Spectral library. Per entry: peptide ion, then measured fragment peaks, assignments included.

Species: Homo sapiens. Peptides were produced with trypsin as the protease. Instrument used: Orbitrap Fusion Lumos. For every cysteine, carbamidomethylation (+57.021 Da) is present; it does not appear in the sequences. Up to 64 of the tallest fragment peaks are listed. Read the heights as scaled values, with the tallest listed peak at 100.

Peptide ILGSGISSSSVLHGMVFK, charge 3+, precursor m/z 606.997
199.180(100.0) = a2
1278.643(68.5) = y12
796.908(42.1) = y16^2
395.159(31.9)
227.175(30.9) = b2
718.369(28.2) = y6
639.828(27.1) = y12^2
1191.613(26.3) = y11
581.311(26.1) = y5
287.171(26.1)
294.181(24.8) = y2
831.455(22.2) = y7
1104.580(19.9) = y10
1017.554(19.2) = y9
315.166(13.7) = int LGSG
853.447(13.5) = y17^2
147.112(11.9) = y1
724.880(11.5) = y14^2
269.161(11.4)
184.072(10.2)
175.119(9.1)
400.253(9.0) = a5
393.250(8.4) = y3
787.901(8.3) = y16-18^2
930.521(8.2) = y8
985.478(7.7)
768.395(7.5) = y15^2
1299.629(7.4)
284.197(7.0) = b3
244.164(6.8)
1200.559(6.5)
886.405(6.2)
1012.498(6.0)
258.144(5.7) = int LGS
402.199(5.6)
696.874(5.3) = y13^2 13C
384.187(5.2)
178.193(5.1)
596.317(5.0) = y11^2
374.205(4.7)
999.456(4.7)
1260.620(4.6)
171.113(4.4) = int LG
297.156(4.2)
696.374(4.1) = y13^2
698.354(4.1)
428.250(4.0) = b5
524.289(3.9) = y4
418.173(3.9)
525.281(3.8)
685.354(3.8)
1300.651(3.8)
1132.550(3.6)
410.237(3.6) = b5-18
425.195(3.5) = int HGMV
287.134(3.4)
1446.677(3.2)
898.451(3.2)
430.193(3.2)
552.796(3.0) = y10^2
298.107(3.0)
811.428(3.0)
572.261(3.0)
289.113(2.9)
How sure: 99%